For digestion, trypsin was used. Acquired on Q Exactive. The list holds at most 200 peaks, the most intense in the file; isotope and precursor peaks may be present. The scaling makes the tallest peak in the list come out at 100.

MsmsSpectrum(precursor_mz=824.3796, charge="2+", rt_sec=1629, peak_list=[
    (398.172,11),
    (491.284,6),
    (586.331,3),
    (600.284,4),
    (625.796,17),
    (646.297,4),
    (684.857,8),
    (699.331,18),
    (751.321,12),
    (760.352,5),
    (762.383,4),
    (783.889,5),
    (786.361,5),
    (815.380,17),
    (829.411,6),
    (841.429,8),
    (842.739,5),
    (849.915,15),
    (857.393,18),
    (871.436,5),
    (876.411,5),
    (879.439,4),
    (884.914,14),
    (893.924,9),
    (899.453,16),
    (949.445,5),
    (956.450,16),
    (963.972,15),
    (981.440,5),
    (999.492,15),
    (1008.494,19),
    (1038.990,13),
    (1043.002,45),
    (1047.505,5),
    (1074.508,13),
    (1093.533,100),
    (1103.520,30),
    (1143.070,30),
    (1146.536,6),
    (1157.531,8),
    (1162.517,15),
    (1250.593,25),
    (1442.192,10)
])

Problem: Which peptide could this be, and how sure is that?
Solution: SYFFFDGRHNTEK 99%

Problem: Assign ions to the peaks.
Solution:
| m/z | ion |
|---|---|
| 1103.520 | y9 |
| 1250.593 | y10 |
| 699.331 | y11++ |
| 625.796 | y10++ |
| 815.380 | p-H2O++ |
| 956.450 | y8 |
| 751.321 | b12++ |
| 398.172 | b3 |
| 841.429 | y7 |
| 1157.531 | b9 |